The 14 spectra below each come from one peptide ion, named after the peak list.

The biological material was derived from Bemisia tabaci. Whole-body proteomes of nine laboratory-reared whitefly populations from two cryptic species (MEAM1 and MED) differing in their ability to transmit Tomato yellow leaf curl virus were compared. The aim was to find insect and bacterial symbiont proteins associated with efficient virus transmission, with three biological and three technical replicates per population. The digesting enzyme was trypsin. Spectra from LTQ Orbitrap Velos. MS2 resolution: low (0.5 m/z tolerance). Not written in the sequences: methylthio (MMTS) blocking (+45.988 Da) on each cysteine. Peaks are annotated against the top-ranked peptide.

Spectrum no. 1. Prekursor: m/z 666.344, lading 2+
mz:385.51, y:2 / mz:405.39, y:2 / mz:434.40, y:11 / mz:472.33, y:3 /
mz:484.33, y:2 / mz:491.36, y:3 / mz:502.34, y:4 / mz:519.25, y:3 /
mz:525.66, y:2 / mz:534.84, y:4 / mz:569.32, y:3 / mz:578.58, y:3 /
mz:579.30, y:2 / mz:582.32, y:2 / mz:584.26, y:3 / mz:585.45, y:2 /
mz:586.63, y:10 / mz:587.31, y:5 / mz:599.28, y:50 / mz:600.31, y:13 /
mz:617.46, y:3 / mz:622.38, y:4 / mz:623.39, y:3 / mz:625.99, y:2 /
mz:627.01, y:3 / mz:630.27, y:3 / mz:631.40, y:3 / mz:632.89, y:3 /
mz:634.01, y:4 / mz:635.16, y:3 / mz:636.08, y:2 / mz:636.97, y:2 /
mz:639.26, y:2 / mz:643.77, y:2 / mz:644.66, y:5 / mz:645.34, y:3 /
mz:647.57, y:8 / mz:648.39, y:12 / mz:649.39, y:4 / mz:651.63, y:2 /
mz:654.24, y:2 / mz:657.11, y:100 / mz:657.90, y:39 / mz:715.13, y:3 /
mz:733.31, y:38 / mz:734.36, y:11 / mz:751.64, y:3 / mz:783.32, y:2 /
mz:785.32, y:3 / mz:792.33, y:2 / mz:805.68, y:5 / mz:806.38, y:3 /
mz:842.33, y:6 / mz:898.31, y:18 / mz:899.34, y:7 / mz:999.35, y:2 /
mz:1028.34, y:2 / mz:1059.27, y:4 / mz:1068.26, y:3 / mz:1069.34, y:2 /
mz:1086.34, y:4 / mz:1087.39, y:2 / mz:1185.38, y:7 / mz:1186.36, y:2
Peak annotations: y4 = 434.40, b4 = 484.33, b5 = 599.28, b5 isotope = 600.31, prec-H2O^2 = 657.11, y7 = 733.31, y7 isotope = 734.36, b7 = 783.32, b8 = 898.31, b8 isotope = 899.34, b9 = 999.35, b10 = 1086.34, b10 isotope = 1087.39, b11 = 1185.38, b11 isotope = 1186.36
First choice: RVEVDPSDTSVK [confident, 99%]
Formula: C55H94N16O22
Measured neutral mass: 1330.673 Da

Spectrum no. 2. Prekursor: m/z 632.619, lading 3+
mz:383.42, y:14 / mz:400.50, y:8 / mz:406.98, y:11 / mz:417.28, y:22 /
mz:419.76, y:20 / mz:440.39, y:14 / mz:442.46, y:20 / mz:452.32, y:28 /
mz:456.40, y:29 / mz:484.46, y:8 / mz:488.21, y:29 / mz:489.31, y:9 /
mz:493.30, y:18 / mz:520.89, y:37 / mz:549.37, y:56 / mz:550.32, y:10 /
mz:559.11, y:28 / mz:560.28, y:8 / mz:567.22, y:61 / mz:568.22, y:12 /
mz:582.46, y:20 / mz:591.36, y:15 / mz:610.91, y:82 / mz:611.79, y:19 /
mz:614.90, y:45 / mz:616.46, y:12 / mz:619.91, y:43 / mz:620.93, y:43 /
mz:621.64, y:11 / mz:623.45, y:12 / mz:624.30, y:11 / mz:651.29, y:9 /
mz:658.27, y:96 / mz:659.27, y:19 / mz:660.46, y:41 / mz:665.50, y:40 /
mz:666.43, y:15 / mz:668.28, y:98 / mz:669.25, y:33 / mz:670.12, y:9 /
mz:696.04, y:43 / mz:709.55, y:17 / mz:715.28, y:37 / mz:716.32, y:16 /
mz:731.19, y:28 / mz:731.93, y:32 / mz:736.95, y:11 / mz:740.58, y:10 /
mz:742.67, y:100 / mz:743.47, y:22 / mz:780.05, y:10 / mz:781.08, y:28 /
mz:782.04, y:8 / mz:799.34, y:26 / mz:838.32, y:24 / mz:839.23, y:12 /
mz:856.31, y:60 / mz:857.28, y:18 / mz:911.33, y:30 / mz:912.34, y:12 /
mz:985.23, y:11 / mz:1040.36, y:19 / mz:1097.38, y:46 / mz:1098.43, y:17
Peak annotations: y6^2 = 400.50, y3 = 452.32, b10^2 = 456.40, b5 = 488.21, b5 isotope = 489.31, y8^2 = 493.30, b11^2 = 520.89, b12^2 = 549.37, b6 = 559.11, b6 isotope = 560.28, y4 = 567.22, y4 isotope = 568.22, y10^2 = 591.36, b13^2 = 614.90, y11^2 = 619.91, b7 = 658.27, b7 isotope = 659.27, b14^2 = 665.50, y5 = 668.28, b8 = 715.28, b8 isotope = 716.32, y14^2 = 740.58, y6 = 799.34, y7-H2O = 838.32, y7-H2O isotope = 839.23, y7 = 856.31, y7 isotope = 857.28, b10 = 911.33, b10 isotope = 912.34, y8 = 985.23, b11 = 1040.36, b12 = 1097.38, b12 isotope = 1098.43
First choice: CPAVAAVGPVEGMTDYNR [confident, 99%]
Formula: C79H126N22O26S3
Measured neutral mass: 1894.835 Da

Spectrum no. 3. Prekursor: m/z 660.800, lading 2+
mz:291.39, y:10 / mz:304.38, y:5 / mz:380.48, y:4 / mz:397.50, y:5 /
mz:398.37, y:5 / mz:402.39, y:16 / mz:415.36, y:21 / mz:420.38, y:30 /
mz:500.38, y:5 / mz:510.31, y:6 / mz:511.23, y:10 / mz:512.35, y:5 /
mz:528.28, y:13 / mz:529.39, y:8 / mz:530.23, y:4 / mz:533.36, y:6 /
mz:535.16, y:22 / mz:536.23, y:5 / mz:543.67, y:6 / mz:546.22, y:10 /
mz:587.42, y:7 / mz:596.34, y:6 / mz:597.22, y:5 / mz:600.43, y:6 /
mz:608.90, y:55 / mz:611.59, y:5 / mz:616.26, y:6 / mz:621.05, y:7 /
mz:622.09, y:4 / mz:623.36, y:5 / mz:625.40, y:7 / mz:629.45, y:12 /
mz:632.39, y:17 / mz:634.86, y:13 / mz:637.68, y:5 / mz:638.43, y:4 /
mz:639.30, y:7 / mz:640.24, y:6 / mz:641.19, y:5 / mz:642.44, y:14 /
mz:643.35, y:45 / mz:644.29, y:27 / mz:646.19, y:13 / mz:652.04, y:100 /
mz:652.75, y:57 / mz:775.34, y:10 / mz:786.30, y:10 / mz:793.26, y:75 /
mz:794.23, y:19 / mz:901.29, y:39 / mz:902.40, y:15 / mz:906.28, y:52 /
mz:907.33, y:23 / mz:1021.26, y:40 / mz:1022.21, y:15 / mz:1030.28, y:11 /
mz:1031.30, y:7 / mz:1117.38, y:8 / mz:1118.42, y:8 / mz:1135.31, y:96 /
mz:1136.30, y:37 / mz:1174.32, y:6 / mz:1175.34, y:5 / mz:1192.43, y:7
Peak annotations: y3 = 291.39, b4 = 415.36, y4 = 420.38, b5-H2O = 510.31, b5-NH3 or y9^2 = 511.23, b5 = 528.28, y5 = 535.16, y5 isotope = 536.23, y11^2 = 632.39, b6-H2O = 639.30, y6-H2O = 646.19, prec-H2O^2 = 652.04, prec-NH3^2 = 652.75, y7-H2O = 775.34, b7 = 786.30, y7 = 793.26, y7 isotope = 794.23, b8 = 901.29, b8 isotope = 902.40, y8 = 906.28, y8 isotope = 907.33, y9 = 1021.26, y9 isotope = 1022.21, b9 = 1030.28, b9 isotope = 1031.30, b10 = 1117.38, y10 = 1135.31, y10 isotope = 1136.30, b11 = 1174.32, b11 isotope = 1175.34
First choice: GKNDLEEDESGK [confident, 99%]
Formula: C52H85N15O25
Measured neutral mass: 1319.585 Da

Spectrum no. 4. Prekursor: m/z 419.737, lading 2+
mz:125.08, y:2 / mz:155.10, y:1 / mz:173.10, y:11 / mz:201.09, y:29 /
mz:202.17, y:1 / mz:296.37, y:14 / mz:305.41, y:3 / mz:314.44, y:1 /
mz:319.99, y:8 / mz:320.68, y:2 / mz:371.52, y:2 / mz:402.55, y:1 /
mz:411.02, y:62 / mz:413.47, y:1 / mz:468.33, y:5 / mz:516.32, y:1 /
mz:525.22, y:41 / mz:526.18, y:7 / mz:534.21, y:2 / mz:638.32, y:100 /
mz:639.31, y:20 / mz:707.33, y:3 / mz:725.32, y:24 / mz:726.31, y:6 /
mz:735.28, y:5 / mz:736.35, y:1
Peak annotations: a2 = 173.10, b2 = 201.09, b3-H2O = 296.37, y6^2 = 319.99, prec-H2O^2 = 411.02, y4 = 468.33, y5 = 525.22, y5 isotope = 526.18, y6 = 638.32, y6 isotope = 639.31, y7-H2O = 707.33, y7 = 725.32, y7 isotope = 726.31
First choice: LSLGYSAK [confident, 99%]
Formula: C38H63N9O12
Measured neutral mass: 837.459 Da

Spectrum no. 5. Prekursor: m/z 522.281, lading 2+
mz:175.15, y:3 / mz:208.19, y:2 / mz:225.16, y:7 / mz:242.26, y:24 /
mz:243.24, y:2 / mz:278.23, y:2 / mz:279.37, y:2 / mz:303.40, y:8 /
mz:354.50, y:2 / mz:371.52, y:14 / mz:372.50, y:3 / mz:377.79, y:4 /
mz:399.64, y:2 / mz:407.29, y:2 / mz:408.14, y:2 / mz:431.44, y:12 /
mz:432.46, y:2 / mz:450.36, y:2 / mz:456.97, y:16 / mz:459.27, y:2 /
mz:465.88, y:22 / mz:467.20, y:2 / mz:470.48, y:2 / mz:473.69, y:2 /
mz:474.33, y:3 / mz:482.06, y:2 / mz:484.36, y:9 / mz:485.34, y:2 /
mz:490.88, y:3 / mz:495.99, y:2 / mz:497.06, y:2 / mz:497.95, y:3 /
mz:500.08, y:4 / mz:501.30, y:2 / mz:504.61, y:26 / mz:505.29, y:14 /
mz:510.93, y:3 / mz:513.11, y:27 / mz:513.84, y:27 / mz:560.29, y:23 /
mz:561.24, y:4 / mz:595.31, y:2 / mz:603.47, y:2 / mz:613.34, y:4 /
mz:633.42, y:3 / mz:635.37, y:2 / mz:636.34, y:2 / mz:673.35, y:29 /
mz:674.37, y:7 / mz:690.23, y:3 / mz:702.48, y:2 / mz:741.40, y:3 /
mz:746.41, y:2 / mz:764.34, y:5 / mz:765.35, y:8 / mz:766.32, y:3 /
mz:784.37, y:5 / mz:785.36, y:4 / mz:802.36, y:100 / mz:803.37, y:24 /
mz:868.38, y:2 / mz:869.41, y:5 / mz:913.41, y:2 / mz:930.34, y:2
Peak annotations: y1 = 175.15, b2-NH3 = 225.16, b2 = 242.26, y2 = 303.40, y3 = 431.44, y3 isotope = 432.46, y7-H2O^2 = 456.97, y7^2 = 465.88, b4 = 484.36, b4 isotope = 485.34, prec-H2O^2 = 513.11, y4 = 560.29, y4 isotope = 561.24, b5 = 613.34, y5 = 673.35, y5 isotope = 674.37, b6 = 741.40, y6-H2O = 784.37, y6 = 802.36, y6 isotope = 803.37, b7 = 869.41
First choice: IQELEQQR [probable, 90%]
Formula: C43H74N14O16
Measured neutral mass: 1042.547 Da

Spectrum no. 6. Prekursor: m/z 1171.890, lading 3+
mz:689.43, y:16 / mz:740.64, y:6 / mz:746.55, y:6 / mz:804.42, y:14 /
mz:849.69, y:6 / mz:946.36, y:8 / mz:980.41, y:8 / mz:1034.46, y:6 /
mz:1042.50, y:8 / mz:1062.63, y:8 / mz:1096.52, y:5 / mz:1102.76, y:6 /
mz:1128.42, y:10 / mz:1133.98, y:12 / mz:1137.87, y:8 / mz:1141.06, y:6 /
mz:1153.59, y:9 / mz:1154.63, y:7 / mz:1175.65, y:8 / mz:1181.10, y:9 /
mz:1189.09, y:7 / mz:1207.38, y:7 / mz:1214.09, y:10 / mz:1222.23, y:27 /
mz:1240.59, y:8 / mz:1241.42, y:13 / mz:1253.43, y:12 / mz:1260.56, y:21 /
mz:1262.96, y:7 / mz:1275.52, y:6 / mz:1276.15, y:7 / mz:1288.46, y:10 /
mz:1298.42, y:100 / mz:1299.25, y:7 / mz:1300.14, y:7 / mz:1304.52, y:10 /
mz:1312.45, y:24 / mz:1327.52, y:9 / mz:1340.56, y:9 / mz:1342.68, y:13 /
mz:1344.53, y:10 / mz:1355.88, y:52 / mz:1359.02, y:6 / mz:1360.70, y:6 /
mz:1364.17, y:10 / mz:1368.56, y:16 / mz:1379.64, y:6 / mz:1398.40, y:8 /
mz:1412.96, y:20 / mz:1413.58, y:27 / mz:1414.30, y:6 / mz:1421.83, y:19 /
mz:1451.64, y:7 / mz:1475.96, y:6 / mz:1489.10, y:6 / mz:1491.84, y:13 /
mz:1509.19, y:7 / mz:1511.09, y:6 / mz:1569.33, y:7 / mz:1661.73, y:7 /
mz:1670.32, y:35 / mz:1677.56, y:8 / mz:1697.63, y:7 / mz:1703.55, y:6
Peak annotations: y6 = 689.43, y7 = 804.42, b10-H2O = 946.36, b19^2 = 980.41, b11-NH3 = 1034.46, y10 = 1153.59, y10 isotope = 1154.63, b23^2 = 1181.10, y11 = 1240.59, b25^2 = 1312.45, b13 = 1327.52, b26^2 = 1355.88, b27^2 = 1413.58, y26^2 = 1414.30, b32^2 = 1670.32
First choice: TADGITQGGYSYIDAYGLLQSVSYVSDPVNGFR [probable, 90%]
Formula: C157H233N39O53
Measured neutral mass: 3512.648 Da

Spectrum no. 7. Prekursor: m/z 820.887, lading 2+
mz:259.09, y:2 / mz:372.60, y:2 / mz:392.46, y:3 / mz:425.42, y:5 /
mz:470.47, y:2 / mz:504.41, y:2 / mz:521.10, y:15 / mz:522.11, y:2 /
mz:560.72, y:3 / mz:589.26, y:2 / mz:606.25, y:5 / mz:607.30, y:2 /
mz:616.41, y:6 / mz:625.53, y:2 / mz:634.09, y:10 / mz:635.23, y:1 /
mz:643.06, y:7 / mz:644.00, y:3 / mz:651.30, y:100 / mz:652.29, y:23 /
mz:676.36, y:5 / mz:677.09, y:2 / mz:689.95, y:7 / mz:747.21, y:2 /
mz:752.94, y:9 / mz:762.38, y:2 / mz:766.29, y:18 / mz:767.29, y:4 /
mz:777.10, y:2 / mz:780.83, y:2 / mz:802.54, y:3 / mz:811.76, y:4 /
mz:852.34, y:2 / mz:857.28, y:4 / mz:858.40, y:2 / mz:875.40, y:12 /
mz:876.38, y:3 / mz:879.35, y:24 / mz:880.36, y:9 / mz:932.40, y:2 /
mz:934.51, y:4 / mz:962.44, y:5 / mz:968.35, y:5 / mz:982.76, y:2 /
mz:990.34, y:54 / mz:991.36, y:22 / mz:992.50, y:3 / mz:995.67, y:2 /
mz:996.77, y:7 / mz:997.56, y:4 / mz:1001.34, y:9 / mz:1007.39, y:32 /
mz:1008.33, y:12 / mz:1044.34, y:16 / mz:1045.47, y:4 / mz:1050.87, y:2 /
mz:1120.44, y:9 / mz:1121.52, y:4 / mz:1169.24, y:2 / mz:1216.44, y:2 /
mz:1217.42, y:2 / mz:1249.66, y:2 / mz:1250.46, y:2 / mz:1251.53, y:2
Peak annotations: y8^2 = 504.41, b4 = 521.10, b4 isotope = 522.11, y9^2 = 560.72, a5 = 606.25, b5 = 634.09, b5 isotope = 635.23, y5 = 651.30, y5 isotope = 652.29, y11^2 = 689.95, y6 = 766.29, y6 isotope = 767.29, prec-H2O^2 = 811.76, b7-H2O = 857.28, b7 = 875.40, b7 isotope = 876.38, y7 = 879.35, y7 isotope = 880.36, a8 = 962.44, b8 = 990.34, b8 isotope = 991.36, y8 = 1007.39, y8 isotope = 1008.33, y9 = 1120.44, y9 isotope = 1121.52, b10 = 1216.44, b10 isotope = 1217.42, y10 = 1249.66, y10 isotope = 1250.46
First choice: CLEEIKLDPESYR [confident, 99%]
Formula: C70H113N17O24S2
Measured neutral mass: 1639.759 Da

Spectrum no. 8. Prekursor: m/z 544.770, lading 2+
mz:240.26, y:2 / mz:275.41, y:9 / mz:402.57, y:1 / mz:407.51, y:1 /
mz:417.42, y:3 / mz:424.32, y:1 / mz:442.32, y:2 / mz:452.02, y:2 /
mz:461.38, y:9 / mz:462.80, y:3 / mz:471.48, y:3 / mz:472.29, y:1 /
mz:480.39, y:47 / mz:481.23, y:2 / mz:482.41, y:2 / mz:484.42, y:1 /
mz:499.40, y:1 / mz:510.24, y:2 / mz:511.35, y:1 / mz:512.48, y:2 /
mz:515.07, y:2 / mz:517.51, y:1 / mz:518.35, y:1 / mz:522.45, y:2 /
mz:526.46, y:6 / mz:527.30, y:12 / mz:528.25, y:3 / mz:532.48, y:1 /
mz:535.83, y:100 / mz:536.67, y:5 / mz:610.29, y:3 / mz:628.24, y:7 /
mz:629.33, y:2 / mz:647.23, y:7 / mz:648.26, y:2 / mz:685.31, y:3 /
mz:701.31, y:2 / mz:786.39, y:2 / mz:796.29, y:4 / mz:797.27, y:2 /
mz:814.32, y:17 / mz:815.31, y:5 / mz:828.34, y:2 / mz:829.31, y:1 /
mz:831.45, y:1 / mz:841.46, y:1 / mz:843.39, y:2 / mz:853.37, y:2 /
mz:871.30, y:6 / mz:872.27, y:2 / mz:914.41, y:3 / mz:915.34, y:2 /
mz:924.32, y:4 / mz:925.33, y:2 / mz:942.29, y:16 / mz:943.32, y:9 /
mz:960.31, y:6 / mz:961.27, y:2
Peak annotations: b4 = 442.32, y5 = 461.38, y10^2 = 480.39, prec-H2O^2 = 535.83, b6-H2O = 610.29, b6 = 628.24, y7 = 647.23, y7 isotope = 648.26, b7 = 685.31, b8-H2O = 796.29, b8 = 814.32, b8 isotope = 815.31, b9 = 871.30, b9 isotope = 872.27, a10 = 914.41, b10-H2O = 924.32, b10 = 942.29, b10 isotope = 943.32
First choice: EGVRGEGEGAK [confident, 99%]
Formula: C43H73N15O18
Measured neutral mass: 1087.525 Da

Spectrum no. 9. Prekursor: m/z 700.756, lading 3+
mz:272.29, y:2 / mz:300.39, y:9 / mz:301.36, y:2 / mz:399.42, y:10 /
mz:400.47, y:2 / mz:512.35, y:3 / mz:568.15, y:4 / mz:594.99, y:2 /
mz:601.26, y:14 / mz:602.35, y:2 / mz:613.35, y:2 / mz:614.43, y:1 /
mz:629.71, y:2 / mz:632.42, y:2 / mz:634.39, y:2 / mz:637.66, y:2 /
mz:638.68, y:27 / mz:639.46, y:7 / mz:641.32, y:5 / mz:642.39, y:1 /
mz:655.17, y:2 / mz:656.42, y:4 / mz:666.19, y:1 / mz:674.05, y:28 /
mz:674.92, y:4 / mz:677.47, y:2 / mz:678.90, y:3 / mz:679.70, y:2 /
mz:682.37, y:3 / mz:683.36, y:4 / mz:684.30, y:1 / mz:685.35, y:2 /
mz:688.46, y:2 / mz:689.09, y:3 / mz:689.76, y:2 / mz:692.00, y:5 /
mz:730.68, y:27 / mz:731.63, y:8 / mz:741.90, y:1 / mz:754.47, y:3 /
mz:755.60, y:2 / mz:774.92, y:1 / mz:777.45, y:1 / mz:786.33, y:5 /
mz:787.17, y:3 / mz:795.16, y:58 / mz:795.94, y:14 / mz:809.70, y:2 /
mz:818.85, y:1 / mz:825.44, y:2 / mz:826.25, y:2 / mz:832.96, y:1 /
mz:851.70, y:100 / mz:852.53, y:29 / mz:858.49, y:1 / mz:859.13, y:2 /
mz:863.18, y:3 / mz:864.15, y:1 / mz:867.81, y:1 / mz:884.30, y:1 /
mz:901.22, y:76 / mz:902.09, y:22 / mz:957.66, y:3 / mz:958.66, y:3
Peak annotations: b3 = 300.39, b4 or y3-NH3 = 399.42, y16^3 = 601.26, y11^2 = 638.68, b6 = 641.32, b6 isotope = 642.39, y12^2 = 674.05, y13^2 = 730.68, b7 = 754.47, y14^2 = 795.16, y15^2 = 851.70, y16^2 = 901.22, y17^2 = 957.66
First choice: DAIVIEIAPHSLLQAILKR [probable, 90%]
Formula: C96H166N26O26
Measured neutral mass: 2099.246 Da

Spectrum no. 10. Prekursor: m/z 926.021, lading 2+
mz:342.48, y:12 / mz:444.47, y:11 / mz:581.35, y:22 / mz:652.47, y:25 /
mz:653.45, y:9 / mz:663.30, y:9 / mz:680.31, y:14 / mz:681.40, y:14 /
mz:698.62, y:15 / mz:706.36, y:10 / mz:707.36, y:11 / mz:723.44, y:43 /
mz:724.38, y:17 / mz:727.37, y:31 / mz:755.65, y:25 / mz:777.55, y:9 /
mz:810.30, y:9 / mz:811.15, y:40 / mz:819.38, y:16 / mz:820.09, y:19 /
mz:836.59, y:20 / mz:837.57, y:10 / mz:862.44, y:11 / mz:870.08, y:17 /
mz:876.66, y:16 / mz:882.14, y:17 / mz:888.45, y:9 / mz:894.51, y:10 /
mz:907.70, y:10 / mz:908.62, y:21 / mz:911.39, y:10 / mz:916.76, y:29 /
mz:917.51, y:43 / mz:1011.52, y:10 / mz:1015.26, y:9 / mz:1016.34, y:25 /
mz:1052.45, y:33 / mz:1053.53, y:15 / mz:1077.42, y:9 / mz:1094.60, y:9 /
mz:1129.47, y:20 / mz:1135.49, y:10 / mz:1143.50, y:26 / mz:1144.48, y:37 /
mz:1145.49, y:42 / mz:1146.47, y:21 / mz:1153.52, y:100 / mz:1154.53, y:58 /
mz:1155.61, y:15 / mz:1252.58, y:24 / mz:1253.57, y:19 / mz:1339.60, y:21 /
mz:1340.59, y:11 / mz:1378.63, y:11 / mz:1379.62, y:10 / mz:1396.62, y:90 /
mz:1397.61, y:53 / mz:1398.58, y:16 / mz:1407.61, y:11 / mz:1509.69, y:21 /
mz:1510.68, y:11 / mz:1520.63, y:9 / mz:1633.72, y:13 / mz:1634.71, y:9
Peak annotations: y5 = 581.35, b7-H2O = 680.31, y7-NH3 = 706.36, y7 = 723.44, y7 isotope = 724.38, y8-NH3 or y16^2 = 819.38, y17^2 = 876.66, b9-NH3 = 911.39, prec-H2O^2 = 916.76, b10 = 1015.26, y10 = 1052.45, y10 isotope = 1053.53, y11-H2O = 1135.49, y11 = 1153.52, y11 isotope = 1154.53, y12 = 1252.58, y12 isotope = 1253.57, y13 = 1339.60, y13 isotope = 1340.59, y14-H2O = 1378.63, y14 = 1396.62, y14 isotope = 1397.61, b14 = 1407.61, y15 = 1509.69, y15 isotope = 1510.68, b15 = 1520.63, b16 = 1633.72, b16 isotope = 1634.71
First choice: VNQIGSVTESIAAHLLAK [confident, 99%]
Formula: C81H139N23O26
Measured neutral mass: 1850.027 Da

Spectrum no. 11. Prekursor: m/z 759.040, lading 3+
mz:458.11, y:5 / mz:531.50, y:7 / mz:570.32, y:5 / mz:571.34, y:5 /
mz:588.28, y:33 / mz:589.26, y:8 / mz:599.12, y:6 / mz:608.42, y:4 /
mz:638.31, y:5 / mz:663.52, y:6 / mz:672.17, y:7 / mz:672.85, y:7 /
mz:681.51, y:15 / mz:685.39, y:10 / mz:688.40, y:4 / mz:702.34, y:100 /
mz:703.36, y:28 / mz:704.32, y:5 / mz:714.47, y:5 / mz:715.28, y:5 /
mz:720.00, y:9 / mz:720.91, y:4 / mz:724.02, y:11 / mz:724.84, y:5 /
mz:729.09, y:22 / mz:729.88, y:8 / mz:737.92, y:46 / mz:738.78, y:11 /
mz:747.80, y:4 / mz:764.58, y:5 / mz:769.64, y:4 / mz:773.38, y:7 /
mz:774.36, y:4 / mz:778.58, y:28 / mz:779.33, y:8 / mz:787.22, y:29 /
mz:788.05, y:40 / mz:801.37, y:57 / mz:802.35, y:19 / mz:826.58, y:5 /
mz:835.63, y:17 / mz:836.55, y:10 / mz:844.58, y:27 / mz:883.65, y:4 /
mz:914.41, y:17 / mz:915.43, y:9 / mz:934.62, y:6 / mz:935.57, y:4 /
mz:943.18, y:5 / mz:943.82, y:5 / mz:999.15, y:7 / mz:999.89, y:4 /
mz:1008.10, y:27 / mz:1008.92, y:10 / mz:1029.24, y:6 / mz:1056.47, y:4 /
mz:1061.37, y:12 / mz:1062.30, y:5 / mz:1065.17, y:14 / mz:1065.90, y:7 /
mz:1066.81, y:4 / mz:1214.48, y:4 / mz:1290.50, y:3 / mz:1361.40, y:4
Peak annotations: y5-H2O = 570.32, y5 = 588.28, y5 isotope = 589.26, b12^2 = 681.51, b7 = 688.40, y6 = 702.34, y6 isotope = 703.36, b13-H2O^2 = 729.09, b13^2 = 737.92, b14-H2O^2 = 778.58, b14^2 = 787.22, y7 = 801.37, y7 isotope = 802.35, b15-H2O^2 = 835.63, b15^2 = 844.58, y8 = 914.41, y8 isotope = 915.43, b18^2 = 1008.10, b19^2 = 1065.17, b11 = 1214.48
First choice: GKTSGQEFTMFFIVNPTENK [confident, 99%]
Formula: C102H155N25O32S
Measured neutral mass: 2274.098 Da

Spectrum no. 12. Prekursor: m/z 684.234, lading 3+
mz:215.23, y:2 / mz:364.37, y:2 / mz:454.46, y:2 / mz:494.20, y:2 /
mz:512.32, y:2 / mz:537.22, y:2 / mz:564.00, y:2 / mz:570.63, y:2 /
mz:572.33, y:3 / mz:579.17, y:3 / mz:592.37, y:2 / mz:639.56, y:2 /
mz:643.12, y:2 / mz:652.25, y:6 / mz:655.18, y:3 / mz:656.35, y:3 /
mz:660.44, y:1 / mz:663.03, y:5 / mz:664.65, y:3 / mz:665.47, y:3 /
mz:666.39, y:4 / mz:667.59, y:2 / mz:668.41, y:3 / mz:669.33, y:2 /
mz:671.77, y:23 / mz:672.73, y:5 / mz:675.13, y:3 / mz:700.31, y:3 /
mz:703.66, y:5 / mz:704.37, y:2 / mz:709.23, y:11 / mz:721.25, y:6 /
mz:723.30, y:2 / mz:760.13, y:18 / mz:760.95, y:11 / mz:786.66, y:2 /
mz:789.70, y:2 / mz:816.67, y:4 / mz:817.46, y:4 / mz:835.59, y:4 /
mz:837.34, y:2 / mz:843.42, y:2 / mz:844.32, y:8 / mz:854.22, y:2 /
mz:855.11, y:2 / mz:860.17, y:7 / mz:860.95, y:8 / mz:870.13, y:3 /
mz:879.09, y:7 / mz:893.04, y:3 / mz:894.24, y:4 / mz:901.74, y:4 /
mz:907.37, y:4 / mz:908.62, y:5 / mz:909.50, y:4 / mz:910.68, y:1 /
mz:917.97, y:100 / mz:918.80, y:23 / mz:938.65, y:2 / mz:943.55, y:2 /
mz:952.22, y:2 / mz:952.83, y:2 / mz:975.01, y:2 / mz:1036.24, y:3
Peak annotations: y10^2 = 579.17, y5 = 652.25, y12^2 = 671.77, b13^2 = 700.31, b6 = 709.23, y13^2 = 721.25, y6 = 723.30, y15^2 = 844.32, b8 = 894.24, y16^2 = 901.74
First choice: CVDPCVGQCGNNADCNVR [confident, 99%]
Formula: C74H123N25O27S8
Measured neutral mass: 2049.680 Da

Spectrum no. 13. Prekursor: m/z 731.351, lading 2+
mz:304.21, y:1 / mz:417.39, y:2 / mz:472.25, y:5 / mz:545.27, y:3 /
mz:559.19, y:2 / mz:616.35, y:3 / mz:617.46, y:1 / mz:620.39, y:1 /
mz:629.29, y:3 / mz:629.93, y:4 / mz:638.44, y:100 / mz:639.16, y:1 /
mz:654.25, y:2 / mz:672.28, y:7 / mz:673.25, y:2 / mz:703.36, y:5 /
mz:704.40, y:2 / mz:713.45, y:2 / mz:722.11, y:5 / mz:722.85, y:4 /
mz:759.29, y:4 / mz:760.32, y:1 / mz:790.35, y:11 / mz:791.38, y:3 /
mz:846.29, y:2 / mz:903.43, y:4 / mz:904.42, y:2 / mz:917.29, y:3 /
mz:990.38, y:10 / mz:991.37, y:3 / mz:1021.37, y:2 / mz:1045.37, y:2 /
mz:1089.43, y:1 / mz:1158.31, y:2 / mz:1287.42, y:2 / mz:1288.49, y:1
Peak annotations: b5 = 472.25, y4 = 545.27, b6 = 559.19, y5 = 616.35, y5 isotope = 617.46, y12-H2O^2 = 629.29, y12^2 = 638.44, b7-H2O = 654.25, b7 = 672.28, b7 isotope = 673.25, y6 = 703.36, y6 isotope = 704.40, b8 = 759.29, b8 isotope = 760.32, y7 = 790.35, y7 isotope = 791.38, b9 = 846.29, y8 = 903.43, y8 isotope = 904.42, b10 = 917.29, y9 = 990.38, y9 isotope = 991.37
First choice: ADPGMSLSSAQLER [confident, 99%]
Formula: C59H100N18O23S
Measured neutral mass: 1460.687 Da

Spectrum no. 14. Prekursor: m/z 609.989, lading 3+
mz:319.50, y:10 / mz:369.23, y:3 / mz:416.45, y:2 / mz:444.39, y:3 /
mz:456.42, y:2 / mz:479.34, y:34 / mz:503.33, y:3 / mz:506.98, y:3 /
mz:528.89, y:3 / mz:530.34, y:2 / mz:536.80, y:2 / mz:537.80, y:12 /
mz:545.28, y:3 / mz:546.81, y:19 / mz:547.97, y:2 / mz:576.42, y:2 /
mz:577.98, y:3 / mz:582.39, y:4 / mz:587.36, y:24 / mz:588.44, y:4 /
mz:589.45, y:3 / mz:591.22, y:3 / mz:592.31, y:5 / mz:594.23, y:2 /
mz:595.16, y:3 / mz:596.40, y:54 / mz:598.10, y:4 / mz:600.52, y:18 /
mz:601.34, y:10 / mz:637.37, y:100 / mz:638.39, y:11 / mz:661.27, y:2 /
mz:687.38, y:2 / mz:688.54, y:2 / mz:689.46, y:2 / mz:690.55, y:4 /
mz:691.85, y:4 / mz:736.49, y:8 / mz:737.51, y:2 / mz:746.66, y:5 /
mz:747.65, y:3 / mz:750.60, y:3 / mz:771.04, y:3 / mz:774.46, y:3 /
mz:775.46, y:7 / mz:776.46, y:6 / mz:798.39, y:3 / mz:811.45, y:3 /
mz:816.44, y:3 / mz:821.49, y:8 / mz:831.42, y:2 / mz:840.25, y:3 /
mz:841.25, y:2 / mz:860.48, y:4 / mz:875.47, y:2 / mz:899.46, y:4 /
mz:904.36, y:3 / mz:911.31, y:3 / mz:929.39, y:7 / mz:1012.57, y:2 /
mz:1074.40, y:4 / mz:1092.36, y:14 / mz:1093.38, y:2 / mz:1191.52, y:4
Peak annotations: y7^2 = 319.50, b11-H2O^2 = 537.80, b6 = 545.28, b11^2 = 546.81, b12-H2O^2 = 587.36, b12^2 = 596.40, y7 = 637.37, y7 isotope = 638.39, y8 = 736.49, y8 isotope = 737.51, b9 = 816.44, y17^2 = 821.49, y9 = 899.46, b10 = 929.39, y10 = 1012.57, b11 = 1092.36, b11 isotope = 1093.38, b12 = 1191.52
First choice: DATGAEATVIYVPPPGAAK [probable, 90%]
Formula: C82H130N20O27
Measured neutral mass: 1826.945 Da